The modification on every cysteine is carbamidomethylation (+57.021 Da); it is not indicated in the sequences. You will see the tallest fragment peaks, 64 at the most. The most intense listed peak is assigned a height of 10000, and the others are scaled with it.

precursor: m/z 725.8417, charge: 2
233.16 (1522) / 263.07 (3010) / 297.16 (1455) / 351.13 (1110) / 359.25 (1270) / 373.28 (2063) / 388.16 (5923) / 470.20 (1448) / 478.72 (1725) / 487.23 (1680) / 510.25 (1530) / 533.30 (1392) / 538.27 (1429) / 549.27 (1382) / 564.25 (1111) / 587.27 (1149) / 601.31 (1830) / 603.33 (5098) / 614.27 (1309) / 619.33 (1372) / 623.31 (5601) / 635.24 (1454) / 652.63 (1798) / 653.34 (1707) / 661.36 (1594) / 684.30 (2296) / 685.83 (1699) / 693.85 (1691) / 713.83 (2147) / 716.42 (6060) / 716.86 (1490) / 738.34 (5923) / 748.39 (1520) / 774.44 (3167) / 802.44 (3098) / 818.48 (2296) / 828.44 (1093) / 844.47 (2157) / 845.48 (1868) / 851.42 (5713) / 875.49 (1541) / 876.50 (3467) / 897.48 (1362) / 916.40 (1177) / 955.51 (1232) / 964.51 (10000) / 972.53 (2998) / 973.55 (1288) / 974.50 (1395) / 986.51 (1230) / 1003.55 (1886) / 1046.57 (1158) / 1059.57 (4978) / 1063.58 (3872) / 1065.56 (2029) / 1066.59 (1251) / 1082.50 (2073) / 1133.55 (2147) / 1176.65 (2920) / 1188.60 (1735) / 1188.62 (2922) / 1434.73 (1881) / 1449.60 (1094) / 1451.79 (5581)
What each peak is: 373.28 -> y3+ +ILK, 603.33 -> y5+ +DD, 716.42 -> y6+ +L, 844.47 -> y7+ +Q, 972.53 -> y8+ +Q, 1059.57 -> y9+ +S, 1188.62 -> y10+ +E, 263.07 -> b2+ +DM[Oxidation], 955.51 -> y8-NH3+
Best match: DM[Oxidation]ESQQLDDILK
ID confidence: high, 99%
Modified residues: oxidation on M2; Formula: C59H99N15O25S; Calculated mass: 1449.6657 Da; Mass error: +2.2 ppm; Protein match: Sodium/potassium-transporting ATPase subunit alpha-4 (Atp1a4, Q9WV27); Residues the ladder does not order: D1-M2, I10-K12

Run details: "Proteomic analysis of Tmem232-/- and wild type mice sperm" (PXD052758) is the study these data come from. Sampled organism(s): Mus musculus. Conditions of this sample: material: sperm from caudal epididymis; time: 8 weeks old; multiplexed genotypes: Tmem232 knockout and wild type. Enzyme used for proteolysis: trypsin. The peptides were measured on timsTOF Pro. Multiply charged fragments may be listed at their singly charged m/z, since the data were charge-deconvoluted.